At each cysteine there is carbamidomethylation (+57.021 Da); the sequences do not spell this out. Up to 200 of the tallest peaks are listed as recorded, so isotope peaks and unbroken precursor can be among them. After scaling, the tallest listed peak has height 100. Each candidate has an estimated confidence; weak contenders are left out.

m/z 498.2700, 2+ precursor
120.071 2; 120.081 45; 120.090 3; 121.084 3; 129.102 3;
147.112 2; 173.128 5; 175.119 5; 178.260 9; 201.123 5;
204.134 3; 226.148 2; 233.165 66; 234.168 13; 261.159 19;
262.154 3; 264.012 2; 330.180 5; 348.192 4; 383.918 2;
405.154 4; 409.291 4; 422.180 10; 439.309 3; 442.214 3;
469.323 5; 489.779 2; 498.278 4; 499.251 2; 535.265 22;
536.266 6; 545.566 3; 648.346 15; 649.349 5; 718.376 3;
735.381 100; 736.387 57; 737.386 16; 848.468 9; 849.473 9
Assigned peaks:
y1: 175.119
y2: 262.154
y3: 422.180
y4: 535.265
y5: 648.346
y6: 735.381
y7: 848.468
b2: 261.159
b3: 348.192
y3-NH3: 405.154
b3-H2O: 330.180
a2: 233.165
int. LS-CO: 173.128
int. LS: 201.123
Imm-F: 120.081
Imm-F+i: 121.084
a2+i: 234.168
y4+i: 536.266
y5+i: 649.349
y6+i: 736.387
y6+2i: 737.386
y7+i: 849.473
Best match: FLSILCSR (0.99)
Modifications: only the fixed ones | Molecular formula: C44H74N12O12S | Theoretical neutral mass: 994.5270 Da | Precursor mass error: -1.5 ppm | Explained intensity: 88% | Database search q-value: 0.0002 | Taxon: Mus musculus | Measured neutral mass: 994.525 Da | Residues whose order the peaks leave open: none

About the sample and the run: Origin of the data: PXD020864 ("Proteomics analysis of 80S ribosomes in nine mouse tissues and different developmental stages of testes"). This sample is of Mus musculus origin. Sample conditions: material: liver; time: adult; extract: 80S ribosome (monosome) proteins. The sample was digested using trypsin. Instrument and fragmentation method: Orbitrap Fusion Lumos, HCD.